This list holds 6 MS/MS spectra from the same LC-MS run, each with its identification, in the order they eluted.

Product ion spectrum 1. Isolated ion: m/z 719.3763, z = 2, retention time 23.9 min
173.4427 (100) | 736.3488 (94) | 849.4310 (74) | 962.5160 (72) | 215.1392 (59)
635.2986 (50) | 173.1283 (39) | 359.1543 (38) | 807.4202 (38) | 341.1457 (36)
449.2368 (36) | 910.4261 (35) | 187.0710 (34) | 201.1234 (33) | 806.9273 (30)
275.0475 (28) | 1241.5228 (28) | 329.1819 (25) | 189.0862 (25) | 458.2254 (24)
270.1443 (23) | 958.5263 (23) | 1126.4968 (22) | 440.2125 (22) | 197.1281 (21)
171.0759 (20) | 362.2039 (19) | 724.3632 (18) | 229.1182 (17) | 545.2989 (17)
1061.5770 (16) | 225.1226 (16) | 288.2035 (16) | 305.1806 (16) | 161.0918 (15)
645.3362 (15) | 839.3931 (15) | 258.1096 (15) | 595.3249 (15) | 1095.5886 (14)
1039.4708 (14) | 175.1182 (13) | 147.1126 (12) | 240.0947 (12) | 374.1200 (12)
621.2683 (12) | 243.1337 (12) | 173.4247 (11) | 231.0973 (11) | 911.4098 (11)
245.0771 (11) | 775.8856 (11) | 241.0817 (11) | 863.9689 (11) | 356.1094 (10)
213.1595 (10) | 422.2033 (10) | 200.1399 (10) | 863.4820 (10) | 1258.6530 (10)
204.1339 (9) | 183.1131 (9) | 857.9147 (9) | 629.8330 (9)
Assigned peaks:
- 147.1126: y1+
- 204.1339: y2+
- 305.1806: y3+
- 362.2039: y4+
- 449.2368: y5+
- 635.2986: y7+
- 736.3488: y8+
- 849.4310: y9+
- 962.5160: y10+
- 1061.5770: y11+
- 189.0862: b2+
- 171.0759: b2-H2O+
- 258.1096: b3-H2O+
- 359.1543: b4-H2O+
- 458.2254: b5-H2O+
- 161.0918: a2+
Sequence: STSTVLITGESGTGK
Estimated probability: 0.99
PTMs: none
Molecular formula: C59H104N16O25
Error: +1.5 ppm
Backbone bonds with an ion: 11 of 14
Probably mixed in: ELGEEEDINSEADEYREK (3+), giving b2+ 243.1337, y5+ 724.3632, y6+ 839.3931, y7+ 910.4261, y8+ 1039.4708, y9+ 1126.4968

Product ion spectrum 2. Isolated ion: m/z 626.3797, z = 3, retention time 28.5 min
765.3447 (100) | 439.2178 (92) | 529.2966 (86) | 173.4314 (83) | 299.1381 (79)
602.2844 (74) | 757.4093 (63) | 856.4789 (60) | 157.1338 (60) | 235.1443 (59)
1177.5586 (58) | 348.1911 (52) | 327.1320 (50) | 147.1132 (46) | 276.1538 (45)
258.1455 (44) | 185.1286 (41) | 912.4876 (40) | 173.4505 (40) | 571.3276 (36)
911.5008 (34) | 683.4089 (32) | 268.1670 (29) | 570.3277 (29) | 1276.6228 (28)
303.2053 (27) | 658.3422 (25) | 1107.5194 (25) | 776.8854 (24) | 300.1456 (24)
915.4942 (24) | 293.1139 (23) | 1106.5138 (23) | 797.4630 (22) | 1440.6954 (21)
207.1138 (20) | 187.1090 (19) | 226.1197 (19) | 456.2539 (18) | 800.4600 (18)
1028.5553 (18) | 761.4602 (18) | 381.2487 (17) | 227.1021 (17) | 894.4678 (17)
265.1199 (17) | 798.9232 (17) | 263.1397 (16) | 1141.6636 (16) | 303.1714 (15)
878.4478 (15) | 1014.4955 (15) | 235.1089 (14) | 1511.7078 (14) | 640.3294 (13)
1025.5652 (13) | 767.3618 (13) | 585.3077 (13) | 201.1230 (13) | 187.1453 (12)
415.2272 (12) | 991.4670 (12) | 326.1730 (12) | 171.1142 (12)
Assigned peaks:
- 571.3276: y5+
- 800.4600: y7+
- 915.4942: y8+
- 1028.5553: y9+
- 1141.6636: y10+
- 761.4602: y14++
- 268.1670: b5-NH3++
Sequence: LNKPVAILLDTKGPEIR
Estimated probability: 0.90
PTMs: none
Molecular formula: C85H149N23O24
Error: +1.4 ppm
Backbone bonds with an ion: 6 of 16
Probably mixed in: KAQELINNIVVEPEVGK (3+), giving y1+ 147.1132, y3+ 303.2053, b5+ 570.3277, y6+ 658.3422, b6+ 683.4089, y7+ 757.4093, y8+ 856.4789, b8+ 911.5008

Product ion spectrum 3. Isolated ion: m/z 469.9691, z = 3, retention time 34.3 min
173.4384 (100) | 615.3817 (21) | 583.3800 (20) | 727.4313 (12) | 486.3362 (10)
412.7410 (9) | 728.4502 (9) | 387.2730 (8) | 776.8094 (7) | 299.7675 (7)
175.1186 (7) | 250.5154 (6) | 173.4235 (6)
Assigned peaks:
- 175.1186: y1+
- 387.2730: y3+
- 486.3362: y4+
- 615.3817: y5+
- 583.3800: b5+
Sequence: KVEILPLEVIVR
Estimated probability: 0.90
PTMs: none
Molecular formula: C66H118N16O17
Error: -0.4 ppm
Backbone bonds with an ion: 5 of 11

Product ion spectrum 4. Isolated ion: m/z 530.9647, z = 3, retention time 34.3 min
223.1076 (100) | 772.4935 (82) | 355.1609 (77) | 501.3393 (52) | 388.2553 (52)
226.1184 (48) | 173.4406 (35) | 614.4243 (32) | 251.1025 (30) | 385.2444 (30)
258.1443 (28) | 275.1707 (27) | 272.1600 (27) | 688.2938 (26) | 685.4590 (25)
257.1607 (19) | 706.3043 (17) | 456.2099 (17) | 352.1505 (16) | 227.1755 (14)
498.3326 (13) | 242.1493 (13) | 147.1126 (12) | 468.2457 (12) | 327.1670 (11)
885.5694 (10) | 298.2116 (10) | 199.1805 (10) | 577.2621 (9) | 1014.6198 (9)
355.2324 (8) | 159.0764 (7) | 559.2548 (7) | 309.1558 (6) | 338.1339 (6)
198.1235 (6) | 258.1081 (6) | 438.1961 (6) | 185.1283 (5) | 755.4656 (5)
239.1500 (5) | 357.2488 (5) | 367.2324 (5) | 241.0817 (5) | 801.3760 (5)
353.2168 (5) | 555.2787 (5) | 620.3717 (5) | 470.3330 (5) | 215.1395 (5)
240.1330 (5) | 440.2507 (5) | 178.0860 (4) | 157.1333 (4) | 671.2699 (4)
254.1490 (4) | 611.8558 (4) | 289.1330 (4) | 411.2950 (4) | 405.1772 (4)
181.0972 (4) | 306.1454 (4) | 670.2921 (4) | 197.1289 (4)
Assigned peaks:
- 147.1126: y1+
- 275.1707: y2+
- 388.2553: y3+
- 501.3393: y4+
- 614.4243: y5+
- 685.4590: y6+
- 772.4935: y7+
- 885.5694: y8+
- 1014.6198: y9+
- 620.3717: y11++
- 251.1025: b2+
- 352.1505: b3+
- 577.2621: b5+
- 706.3043: b6+
- 257.1607: y2-H2O+
- 258.1443: y2-NH3+
- 755.4656: y7-NH3+
- 611.8558: y11-NH3++
- 559.2548: b5-H2O+
- 688.2938: b6-H2O+
- 801.3760: b7-H2O+
- 223.1076: a2+
- 157.1333: int. AI-CO
- 159.0764: int. SA
- 185.1283: int. AI
- 198.1235: int. PQ-CO
- 199.1805: int. II-CO
- 226.1184: int. PQ
- 227.1755: int. II
- 242.1493: int. LQ
- 254.1490: int. ISA-H2O
- 258.1081: int. QE
- 272.1600: int. ISA
- 298.2116: int. AII
- 309.1558: int. TPQ-H2O
- 327.1670: int. TPQ
- 355.1609: int. PQE
- 355.2324: int. ILQ
- 385.2444: int. ISAI
- 411.2950: int. AIIL
- 456.2099: int. TPQE
- 468.2457: int. PQEI
- 555.2787: int. PQEIS
Sequence: SYTPQEISAIILQK
Estimated probability: 0.99
PTMs: none
Molecular formula: C72H119N17O23
Error: +3.6 ppm
Backbone bonds with an ion: 11 of 13

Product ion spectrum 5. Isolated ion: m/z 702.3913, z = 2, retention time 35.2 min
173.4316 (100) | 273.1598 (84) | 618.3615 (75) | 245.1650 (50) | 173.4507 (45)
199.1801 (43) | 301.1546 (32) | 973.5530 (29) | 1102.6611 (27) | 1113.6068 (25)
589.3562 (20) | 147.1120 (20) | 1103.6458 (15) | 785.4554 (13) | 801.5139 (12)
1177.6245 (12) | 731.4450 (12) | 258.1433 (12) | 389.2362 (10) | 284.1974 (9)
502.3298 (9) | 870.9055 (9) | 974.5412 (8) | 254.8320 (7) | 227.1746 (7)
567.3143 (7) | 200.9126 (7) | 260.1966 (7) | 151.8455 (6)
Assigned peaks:
- 147.1120: y1+
- 389.2362: y3+
- 502.3298: y4+
- 589.3562: y5+
- 801.5139: y7+
- 973.5530: y9+
- 1177.6245: y11+
- 227.1746: b2+
- 284.1974: b3+
- 258.1433: y2-H2O+
- 199.1801: a2+
Sequence: ILGM(+15.99)GDVLSLIEK
Estimated probability: 0.90
PTMs: oxidation on M4
Molecular formula: C62H110N14O20S
Error: -4.3 ppm
Backbone bonds with an ion: 8 of 12

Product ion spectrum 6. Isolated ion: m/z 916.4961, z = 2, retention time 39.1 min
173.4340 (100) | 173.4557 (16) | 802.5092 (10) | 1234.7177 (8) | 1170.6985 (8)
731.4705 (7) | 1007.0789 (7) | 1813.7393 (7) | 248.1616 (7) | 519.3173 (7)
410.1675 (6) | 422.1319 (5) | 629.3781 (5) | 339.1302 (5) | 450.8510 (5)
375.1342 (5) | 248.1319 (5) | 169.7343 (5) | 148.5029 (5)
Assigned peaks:
- 248.1616: y2+
- 519.3173: y5+
- 731.4705: y7+
- 802.5092: y8+
- 1234.7177: y12+
- 339.1302: b4-H2O+
- 410.1675: b5-H2O+
Sequence: DGPSAGITM(+15.99)ALAVISALTK
Estimated probability: 0.90
PTMs: oxidation on M9
Molecular formula: C79H138N20O27S
Error: +0.8 ppm
Backbone bonds with an ion: 5 of 18

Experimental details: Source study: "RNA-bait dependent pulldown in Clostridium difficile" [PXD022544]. Organism of origin: Clostridioides difficile 630. Recorded for this sample: strain: 630; material: cell lysate; extract: RNA-bait pull-down eluate (streptavidin beads). Protease: trypsin. Instrument: Orbitrap Fusion (fragmentation by HCD).